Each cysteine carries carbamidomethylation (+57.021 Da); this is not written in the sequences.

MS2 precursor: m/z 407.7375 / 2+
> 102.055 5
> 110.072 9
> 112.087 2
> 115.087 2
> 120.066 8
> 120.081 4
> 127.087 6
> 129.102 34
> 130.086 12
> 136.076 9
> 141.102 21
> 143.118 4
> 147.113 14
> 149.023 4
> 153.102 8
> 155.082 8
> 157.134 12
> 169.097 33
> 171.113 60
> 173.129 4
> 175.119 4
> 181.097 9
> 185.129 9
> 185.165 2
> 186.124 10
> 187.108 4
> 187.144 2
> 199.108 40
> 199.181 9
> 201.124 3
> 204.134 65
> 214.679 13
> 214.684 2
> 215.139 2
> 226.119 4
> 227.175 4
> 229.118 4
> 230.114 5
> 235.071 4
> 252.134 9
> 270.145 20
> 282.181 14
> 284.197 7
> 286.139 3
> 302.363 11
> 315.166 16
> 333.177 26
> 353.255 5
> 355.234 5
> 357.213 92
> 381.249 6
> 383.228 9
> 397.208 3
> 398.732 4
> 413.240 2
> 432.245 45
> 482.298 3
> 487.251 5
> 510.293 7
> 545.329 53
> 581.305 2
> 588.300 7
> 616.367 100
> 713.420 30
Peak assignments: 147.113 = y1 +K, 204.134 = y2 +G, 333.177 = y3 +E, 432.245 = y4 +V, 545.329 = y5 +I, 616.367 = y6 +A, 713.420 = y7 +P, 357.213 = y7++, 199.108 = b2 +TP, 270.145 = b3 +A, 383.228 = b4 +I, 482.298 = b5 +V, 129.102 = y1-H2O, 130.086 = y1-NH3, 186.124 = y2-H2O, 187.108 = y2-NH3, 315.166 = y3-H2O, 181.097 = b2-H2O, 252.134 = b3-H2O, 171.113 = a2, 355.234 = a4, 398.732 = precursor-H2O++, 141.102 = PA-CO internal, 157.134 = AI-CO internal, 169.097 = PA internal, 185.129 = AI internal, 201.124 = VE-CO internal, 229.118 = VE internal, 282.181 = PAI internal, 284.197 = AIV internal, 286.139 = VEG internal, 381.249 = PAIV internal, 413.240 = AIVE internal, 510.293 = PAIVE internal, 102.055 = Imm-E
Best candidate: TPAIVEGK
Reliability: confident, 99%
Could also be: nothing close
PTMs: none
Elemental formula: C36H63N9O12
Calculated monoisotopic mass: 813.4596 Da
Explained intensity: 84%
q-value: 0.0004
Residues whose order the peaks leave open: none

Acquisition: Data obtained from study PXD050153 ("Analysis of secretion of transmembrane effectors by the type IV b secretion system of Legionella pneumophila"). Origin (species): Legionella pneumophila. Proteolysis: trypsin. Peptides were fragmented with HCD and the spectra were recorded on Q Exactive.